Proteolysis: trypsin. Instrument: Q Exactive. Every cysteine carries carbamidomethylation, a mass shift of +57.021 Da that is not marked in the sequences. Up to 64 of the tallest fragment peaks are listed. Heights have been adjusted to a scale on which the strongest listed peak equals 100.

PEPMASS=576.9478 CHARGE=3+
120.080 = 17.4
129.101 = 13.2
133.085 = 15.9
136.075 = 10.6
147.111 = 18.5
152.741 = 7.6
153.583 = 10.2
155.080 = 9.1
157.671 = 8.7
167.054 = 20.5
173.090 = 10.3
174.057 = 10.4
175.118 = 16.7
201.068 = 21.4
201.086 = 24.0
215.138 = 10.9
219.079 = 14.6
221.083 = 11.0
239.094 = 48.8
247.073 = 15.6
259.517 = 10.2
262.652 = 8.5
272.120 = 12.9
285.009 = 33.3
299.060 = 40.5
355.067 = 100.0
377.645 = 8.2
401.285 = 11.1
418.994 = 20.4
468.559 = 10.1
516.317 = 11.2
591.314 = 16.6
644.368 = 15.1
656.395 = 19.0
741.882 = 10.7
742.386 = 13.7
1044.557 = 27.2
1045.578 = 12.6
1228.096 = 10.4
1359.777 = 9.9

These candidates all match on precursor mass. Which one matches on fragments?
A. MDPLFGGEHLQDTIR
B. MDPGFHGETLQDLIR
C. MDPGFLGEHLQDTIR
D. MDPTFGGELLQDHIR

Best fit: B

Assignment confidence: very strong
Annotation: 120.080 -> immonium F, 175.118 -> y(1), 219.079 -> a(2), 247.073 -> b(2), 401.285 -> y(3), 516.317 -> y(4), 591.314 -> y(10)++, 644.368 -> y(5), 741.882 -> y(13)++, 742.386 -> y(13)++ isotope, 1044.557 -> y(9)